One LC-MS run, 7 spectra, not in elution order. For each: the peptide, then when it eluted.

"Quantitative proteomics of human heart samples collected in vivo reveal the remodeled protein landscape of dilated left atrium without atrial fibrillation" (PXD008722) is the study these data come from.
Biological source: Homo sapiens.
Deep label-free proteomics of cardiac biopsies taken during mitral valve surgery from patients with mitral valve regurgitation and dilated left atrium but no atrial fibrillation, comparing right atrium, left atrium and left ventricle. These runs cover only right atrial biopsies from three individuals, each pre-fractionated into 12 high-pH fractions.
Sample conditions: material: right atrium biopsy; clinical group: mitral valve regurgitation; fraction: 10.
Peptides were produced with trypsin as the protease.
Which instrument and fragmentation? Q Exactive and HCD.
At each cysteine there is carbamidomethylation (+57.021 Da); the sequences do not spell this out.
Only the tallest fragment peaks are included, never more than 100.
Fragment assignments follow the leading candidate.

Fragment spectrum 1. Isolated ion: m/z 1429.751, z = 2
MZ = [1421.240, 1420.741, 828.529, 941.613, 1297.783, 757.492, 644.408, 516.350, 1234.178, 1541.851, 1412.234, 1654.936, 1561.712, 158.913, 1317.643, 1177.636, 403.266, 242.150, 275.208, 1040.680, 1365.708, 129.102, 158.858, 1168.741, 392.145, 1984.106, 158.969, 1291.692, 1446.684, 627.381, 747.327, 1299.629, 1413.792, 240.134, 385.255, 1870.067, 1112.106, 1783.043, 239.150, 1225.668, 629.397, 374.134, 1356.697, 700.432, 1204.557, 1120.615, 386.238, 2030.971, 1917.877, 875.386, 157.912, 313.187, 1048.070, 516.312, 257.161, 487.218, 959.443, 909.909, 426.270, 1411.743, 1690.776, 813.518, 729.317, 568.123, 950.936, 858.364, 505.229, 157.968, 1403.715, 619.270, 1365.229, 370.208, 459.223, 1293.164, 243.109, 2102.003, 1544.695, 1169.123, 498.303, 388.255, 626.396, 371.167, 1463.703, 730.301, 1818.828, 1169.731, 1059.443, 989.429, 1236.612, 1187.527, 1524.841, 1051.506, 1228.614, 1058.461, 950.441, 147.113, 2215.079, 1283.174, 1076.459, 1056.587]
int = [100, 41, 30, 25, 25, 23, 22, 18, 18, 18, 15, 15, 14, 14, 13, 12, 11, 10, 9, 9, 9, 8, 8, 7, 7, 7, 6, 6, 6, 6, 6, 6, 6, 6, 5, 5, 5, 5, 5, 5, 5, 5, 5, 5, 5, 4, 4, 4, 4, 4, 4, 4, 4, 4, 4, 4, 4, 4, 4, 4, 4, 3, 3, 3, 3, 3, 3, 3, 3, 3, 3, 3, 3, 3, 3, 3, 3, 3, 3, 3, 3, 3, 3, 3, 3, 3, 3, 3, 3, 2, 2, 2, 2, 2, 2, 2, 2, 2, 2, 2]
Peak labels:
precursor-NH3(2+)	1421.240
precursor-H2O(2+)	1420.741
y7	828.529
y8	941.613
y11	1297.783
y6	757.492
y5	644.408
y4	516.350
y21(2+)	1234.178
y13	1541.851
y14	1654.936
b13	1561.712
b11	1317.643
y20(2+)	1177.636
y3	403.266
int(LQ)	242.150
y2	275.208
y9	1040.680
y1-H2O	129.102
y10	1168.741
b3	392.145
y17	1984.106
y22(2+)	1291.692
b12	1446.684
y5-NH3	627.381
b6	747.327
b11-H2O	1299.629
y3-H2O	385.255
y16	1870.067
y19-NH3(2+)	1112.106
y15	1783.043
y21-NH3(2+)	1225.668
b3-H2O	374.134
b23(2+)	1356.697
b10	1204.557
y19(2+)	1120.615
y3-NH3	386.238
b17	2030.971
b16	1917.877
b7	875.386
int(ALQ)	313.187
y18-NH3(2+)	1048.070
int(QK)	257.161
b4-H2O	487.218
b16(2+)	959.443
b15(2+)	909.909
int(LALQ)	426.270
b6-H2O	729.317
b16-NH3(2+)	950.936
b7-NH3	858.364
b4	505.229
b5	619.270
y23(2+)	1365.229
int(QLQ)	370.208
int(NQ)	243.109
b18	2102.003
b13-NH3	1544.695
y20-NH3(2+)	1169.123
int(QLQK)	498.303
int(NQQ)	371.167
b6-NH3	730.301
b15	1818.828
b9-NH3	1059.443
b8	989.429
b10-NH3	1187.527
b18(2+)	1051.506
b21(2+)	1228.614
b9-H2O	1058.461
b16-H2O(2+)	950.441
y1	147.113
b19	2215.079
y22-NH3(2+)	1283.174
b9	1076.459
y18(2+)	1056.587
What it could be:
  EFDINQQNSKIEDEQVLALQLQKK (prob. 99%)
Eluted at 47.4 min

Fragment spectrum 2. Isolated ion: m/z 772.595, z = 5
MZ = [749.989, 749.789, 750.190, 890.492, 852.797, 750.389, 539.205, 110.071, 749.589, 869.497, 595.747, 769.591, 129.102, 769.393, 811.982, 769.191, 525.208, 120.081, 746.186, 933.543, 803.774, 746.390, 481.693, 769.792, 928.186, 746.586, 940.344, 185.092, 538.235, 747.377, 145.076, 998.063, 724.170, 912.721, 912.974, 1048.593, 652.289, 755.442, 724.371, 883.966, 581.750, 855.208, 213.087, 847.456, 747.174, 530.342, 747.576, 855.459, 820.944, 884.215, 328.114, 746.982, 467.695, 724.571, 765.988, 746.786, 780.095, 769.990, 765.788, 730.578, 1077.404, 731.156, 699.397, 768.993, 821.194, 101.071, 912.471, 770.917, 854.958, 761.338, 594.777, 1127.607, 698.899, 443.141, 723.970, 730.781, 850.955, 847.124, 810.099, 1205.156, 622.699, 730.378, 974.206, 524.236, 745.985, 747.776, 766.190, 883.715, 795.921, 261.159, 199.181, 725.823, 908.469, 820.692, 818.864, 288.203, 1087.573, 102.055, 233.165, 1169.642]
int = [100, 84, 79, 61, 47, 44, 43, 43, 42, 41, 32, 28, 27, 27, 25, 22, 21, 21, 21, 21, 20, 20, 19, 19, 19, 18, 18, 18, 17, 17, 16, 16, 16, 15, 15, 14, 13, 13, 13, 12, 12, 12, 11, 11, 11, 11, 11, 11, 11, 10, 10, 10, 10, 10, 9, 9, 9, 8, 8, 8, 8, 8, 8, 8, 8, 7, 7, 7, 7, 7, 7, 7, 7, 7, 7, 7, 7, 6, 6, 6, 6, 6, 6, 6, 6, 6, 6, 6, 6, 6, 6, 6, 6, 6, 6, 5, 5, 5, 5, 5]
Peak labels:
y31(5+) iso2	749.989
y31(5+) iso1	749.789
y31(5+) iso3	750.190
y22(3+)	890.492
y21(3+)	852.797
b9(2+)	539.205
immonium H	110.071
y31(5+)	749.589
y14(2+)	869.497
b10(2+)	595.747
precursor-NH3(5+) iso2	769.591
y1-H2O	129.102
precursor-NH3(5+) iso1	769.393
y13(2+)	811.982
precursor-NH3(5+)	769.191
immonium F	120.081
y15(2+)	933.543
y20(3+)	803.774
precursor-NH3(5+) iso3	769.792
y23(3+)	928.186
b8	940.344
a2	185.092
y16(2+)	998.063
y17(2+)	1048.593
b11(2+)	652.289
y12(2+)	755.442
b2	213.087
y4	530.342
b3	328.114
y19(3+)	780.095
b9	1077.404
y17(3+)	699.397
precursor-H2O(5+)	768.993
immonium Q	101.071
b13(2+)	761.338
y9	1127.607
y11(2+)	698.899
b4	443.141
y20(2+)	1205.156
y15(3+)	622.699
b12(2+)	725.823
immonium E	102.055
y19(2+)	1169.642
What it could be:
  DPDDHTVCHLLFANQTEKDILLRPELEELRNK (prob. 99%)
Eluted at 52.5 min

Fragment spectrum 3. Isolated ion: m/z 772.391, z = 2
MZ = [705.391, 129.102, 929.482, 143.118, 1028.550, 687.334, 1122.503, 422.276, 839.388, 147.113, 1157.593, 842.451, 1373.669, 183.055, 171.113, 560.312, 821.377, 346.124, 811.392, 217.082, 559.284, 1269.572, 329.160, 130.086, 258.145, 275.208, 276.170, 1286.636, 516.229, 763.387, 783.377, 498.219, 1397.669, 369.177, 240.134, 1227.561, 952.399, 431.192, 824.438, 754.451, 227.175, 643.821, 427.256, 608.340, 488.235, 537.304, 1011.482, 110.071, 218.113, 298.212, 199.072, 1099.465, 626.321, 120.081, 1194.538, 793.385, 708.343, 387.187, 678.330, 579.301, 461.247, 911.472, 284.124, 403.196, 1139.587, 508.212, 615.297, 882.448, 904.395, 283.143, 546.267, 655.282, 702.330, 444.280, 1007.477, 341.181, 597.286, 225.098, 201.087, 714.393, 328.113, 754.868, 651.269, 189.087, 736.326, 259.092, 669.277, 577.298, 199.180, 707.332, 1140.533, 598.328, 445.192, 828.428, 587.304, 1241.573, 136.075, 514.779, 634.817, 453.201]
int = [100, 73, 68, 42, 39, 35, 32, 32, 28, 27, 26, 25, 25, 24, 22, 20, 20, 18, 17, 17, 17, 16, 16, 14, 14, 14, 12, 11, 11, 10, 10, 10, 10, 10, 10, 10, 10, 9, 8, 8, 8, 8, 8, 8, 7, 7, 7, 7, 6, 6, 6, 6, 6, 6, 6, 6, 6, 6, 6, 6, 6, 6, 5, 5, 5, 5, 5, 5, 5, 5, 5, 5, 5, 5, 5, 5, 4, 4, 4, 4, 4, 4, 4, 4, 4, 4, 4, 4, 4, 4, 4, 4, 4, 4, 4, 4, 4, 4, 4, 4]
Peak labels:
y6	705.391
y1-H2O	129.102
y8	929.482
a2	143.118
y9	1028.550
y12(2+)	687.334
b11	1122.503
y3	422.276
b8	839.388
y1	147.113
y10	1157.593
y7	842.451
y12	1373.669
b2	171.113
b8-H2O	821.377
int(SEE)	346.124
a8	811.392
int(SE)	217.082
int(PADFK)	559.284
b12	1269.572
y1-NH3	130.086
b3	258.145
y2	275.208
int(FK)	276.170
y11	1286.636
b5	516.229
precursor-H2O(2+)	763.387
b5-H2O	498.219
b13	1397.669
b4-H2O	369.177
b3-H2O	240.134
int(PADF)	431.192
y7-H2O	824.438
y11(2+)	643.821
y5	608.340
a5	488.235
y4	537.304
immonium H	110.071
int(SE-H2O)	199.072
immonium F	120.081
b4	387.187
y12-H2O(2+)	678.330
y10(2+)	579.301
y8-H2O	911.472
int(PAD)	284.124
y10-H2O	1139.587
b6	615.297
b7	702.330
b10	1007.477
b6-H2O	597.286
int(SH)	225.098
int(SEE-H2O)	328.113
int(SE-CO)	189.087
int(EE)	259.092
int(SEEV)	445.192
a6	587.304
a12	1241.573
y9(2+)	514.779
y11-H2O(2+)	634.817
What it could be:
  GLSEEVSHPADFKK (prob. 99%)
Eluted at 22.4 min

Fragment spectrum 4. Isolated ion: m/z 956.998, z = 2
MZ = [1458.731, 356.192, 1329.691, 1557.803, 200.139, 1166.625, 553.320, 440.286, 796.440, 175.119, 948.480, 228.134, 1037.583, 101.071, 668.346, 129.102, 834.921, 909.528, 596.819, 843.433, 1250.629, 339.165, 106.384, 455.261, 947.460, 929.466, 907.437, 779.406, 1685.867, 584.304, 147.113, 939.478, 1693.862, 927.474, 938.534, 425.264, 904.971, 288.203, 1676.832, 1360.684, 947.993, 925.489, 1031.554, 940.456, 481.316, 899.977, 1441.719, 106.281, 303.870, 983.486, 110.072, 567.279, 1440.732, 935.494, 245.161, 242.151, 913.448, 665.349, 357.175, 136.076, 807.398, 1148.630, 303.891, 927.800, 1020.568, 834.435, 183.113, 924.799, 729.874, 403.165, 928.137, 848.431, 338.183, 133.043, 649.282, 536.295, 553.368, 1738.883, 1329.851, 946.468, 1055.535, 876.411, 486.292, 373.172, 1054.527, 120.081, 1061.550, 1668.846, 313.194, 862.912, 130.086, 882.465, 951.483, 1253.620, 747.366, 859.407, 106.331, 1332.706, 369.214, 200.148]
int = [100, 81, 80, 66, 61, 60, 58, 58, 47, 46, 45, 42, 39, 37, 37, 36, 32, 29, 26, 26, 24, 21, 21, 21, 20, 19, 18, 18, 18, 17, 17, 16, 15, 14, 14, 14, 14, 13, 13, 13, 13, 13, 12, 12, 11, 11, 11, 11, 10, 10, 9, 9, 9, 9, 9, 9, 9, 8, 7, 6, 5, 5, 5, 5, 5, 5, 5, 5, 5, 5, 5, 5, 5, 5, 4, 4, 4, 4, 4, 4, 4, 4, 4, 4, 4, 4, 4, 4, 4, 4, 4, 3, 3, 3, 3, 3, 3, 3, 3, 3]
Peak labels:
y11	1458.731
b3	356.192
y10	1329.691
y12	1557.803
a2	200.139
y9	1166.625
y4	553.320
y6	796.440
y1	175.119
precursor-NH3(2+)	948.480
b2	228.134
y8	1037.583
immonium Q	101.071
y5	668.346
y13-NH3(2+)	834.921
y7	909.528
y13(2+)	843.433
b3-NH3	339.165
b4	455.261
y12(2+)	779.406
y13	1685.867
b5	584.304
y3	425.264
y2	288.203
b11	1360.684
precursor-H2O(2+)	947.993
y14(2+)	899.977
y11-NH3	1441.719
immonium H	110.072
b5-NH3	567.279
y11-H2O	1440.732
int(LQ)	242.151
y10(2+)	665.349
int(QVE)	357.175
immonium Y	136.076
y8-NH3	1020.568
y13-H2O(2+)	834.435
y11(2+)	729.874
b3-H2O	338.183
y4-NH3	536.295
b14	1738.883
b7	876.411
y13-NH3	1668.846
b6	747.366
What it could be:
  NLQVEYEQLKDQHLR (prob. 99%)
Eluted at 35.4 min

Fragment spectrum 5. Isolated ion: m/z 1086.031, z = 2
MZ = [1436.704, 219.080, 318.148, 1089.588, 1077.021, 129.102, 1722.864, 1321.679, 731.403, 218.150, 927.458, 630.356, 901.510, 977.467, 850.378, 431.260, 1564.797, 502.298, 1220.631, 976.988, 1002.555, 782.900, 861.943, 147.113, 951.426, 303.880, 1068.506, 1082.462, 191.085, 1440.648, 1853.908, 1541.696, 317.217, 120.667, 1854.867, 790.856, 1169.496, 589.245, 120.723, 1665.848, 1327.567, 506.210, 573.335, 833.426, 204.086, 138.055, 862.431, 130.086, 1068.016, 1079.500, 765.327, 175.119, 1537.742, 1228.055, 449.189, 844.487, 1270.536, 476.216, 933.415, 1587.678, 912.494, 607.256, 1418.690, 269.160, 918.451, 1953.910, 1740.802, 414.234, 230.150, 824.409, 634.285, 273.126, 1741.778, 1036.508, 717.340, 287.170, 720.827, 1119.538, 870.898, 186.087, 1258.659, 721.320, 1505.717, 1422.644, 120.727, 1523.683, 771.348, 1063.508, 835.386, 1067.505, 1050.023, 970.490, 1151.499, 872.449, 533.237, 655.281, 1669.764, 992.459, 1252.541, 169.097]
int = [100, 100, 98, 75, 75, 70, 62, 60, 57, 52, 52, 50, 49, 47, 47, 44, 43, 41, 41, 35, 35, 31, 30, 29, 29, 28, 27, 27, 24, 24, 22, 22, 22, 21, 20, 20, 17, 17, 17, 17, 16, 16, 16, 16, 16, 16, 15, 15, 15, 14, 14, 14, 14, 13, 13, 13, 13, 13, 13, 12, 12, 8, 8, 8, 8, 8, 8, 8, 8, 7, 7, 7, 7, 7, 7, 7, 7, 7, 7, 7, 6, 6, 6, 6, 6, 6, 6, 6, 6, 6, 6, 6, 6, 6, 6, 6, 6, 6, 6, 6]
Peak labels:
y15	1436.704
b2	219.080
b3	318.148
y12	1089.588
precursor-H2O(2+)	1077.021
y1-H2O	129.102
y18	1722.864
y14	1321.679
y8	731.403
y2	218.150
y19(2+)	927.458
y7	630.356
y10	901.510
b20(2+)	977.467
b8	850.378
y4	431.260
y16	1564.797
y5	502.298
y13	1220.631
y20(2+)	976.988
y11	1002.555
y16(2+)	782.900
y18(2+)	861.943
y1	147.113
b9	951.426
b10	1082.462
a2	191.085
b14	1440.648
y19	1853.908
b15	1541.696
y3	317.217
b16-H2O(2+)	790.856
b11	1169.496
b6-H2O	589.245
y17	1665.848
b13	1327.567
b5	506.210
y6	573.335
y17(2+)	833.426
y1-NH3	130.086
b4	449.189
y9	844.487
b12	1270.536
int(KDTM)	476.216
b9-H2O	933.415
b6	607.256
y15-H2O	1418.690
int(GTK-H2O)	269.160
y19-H2O(2+)	918.451
b20	1953.910
b18	1740.802
y4-NH3	414.234
int(TK)	230.150
b7-H2O	717.340
int(GTK)	287.170
b14(2+)	720.827
b18(2+)	870.898
int(AN)	186.087
b14-H2O	1422.644
b15-H2O	1523.683
b15(2+)	771.348
b17(2+)	835.386
b11-H2O	1151.499
b13-H2O(2+)	655.281
b17	1669.764
b12-H2O	1252.541
What it could be:
  SMVMGTKDTMSTGLTGAANVAK (prob. 99%)
Eluted at 37.6 min

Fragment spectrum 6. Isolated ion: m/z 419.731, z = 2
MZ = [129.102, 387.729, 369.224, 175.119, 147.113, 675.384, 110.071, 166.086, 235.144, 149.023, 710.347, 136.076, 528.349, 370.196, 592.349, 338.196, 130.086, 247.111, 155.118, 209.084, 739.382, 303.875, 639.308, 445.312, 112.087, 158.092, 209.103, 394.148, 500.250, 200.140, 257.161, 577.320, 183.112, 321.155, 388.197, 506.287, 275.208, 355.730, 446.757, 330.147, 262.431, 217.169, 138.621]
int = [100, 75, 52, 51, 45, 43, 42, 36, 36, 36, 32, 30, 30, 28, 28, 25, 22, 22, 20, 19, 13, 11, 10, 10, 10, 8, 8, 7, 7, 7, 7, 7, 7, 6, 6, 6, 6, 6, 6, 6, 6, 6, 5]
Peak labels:
y1-H2O	129.102
precursor-CH4SO(2+)	387.729
y1	147.113
y6-CH4SO	675.384
y5-CH4SO	528.349
y6(2+)	370.196
y5	592.349
y6-CH4SO(2+)	338.196
y1-NH3	130.086
b2	247.111
y6	739.382
y4	445.312
b3	394.148
b5-CH4SO	500.250
b2-CH4SO	183.112
y2	275.208
b3-CH4SO	330.147
What it could be:
  VM(ox)M(ox)VAKK (prob. 99%)
Eluted at 0.8 min

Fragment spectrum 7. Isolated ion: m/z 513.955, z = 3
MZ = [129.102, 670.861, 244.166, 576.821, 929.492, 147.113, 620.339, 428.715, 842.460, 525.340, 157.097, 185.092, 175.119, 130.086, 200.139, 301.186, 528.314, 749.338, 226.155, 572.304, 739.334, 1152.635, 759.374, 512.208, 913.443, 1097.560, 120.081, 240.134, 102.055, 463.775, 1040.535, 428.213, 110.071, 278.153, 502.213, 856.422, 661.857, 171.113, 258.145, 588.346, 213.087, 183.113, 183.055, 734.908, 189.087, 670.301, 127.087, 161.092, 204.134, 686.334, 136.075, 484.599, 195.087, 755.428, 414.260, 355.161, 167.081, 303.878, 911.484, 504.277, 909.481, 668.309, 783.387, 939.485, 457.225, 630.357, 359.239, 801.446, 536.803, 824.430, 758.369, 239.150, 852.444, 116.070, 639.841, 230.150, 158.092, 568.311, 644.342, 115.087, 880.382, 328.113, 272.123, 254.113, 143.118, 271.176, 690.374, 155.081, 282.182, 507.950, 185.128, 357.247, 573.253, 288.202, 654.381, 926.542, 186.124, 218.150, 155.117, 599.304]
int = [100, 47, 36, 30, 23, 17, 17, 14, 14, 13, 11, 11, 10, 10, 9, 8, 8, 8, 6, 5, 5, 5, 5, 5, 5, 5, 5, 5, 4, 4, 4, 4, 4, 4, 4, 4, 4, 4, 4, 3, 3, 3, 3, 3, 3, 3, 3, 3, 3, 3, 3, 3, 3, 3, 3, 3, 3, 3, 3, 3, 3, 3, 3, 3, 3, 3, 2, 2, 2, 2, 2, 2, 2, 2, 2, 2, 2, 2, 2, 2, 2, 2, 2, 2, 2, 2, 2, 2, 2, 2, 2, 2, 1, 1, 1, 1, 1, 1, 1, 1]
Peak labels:
y1-H2O	129.102
y13(2+)	670.861
y2	244.166
y11(2+)	576.821
y1	147.113
b12(2+)	620.339
y1-NH3	130.086
b2	200.139
b3	301.186
y2-H2O	226.155
y11	1152.635
immonium E	102.055
y9(2+)	463.775
y13-H2O(2+)	661.857
b2-NH3	183.113
y14(2+)	734.908
int(PEGA)	355.161
b13-H2O(2+)	639.841
y11-NH3(2+)	568.311
precursor-H2O(3+)	507.950
y9	926.542
What it could be:
  AKTSPEGARDLLGPK (prob. 99%)
Eluted at 18.4 min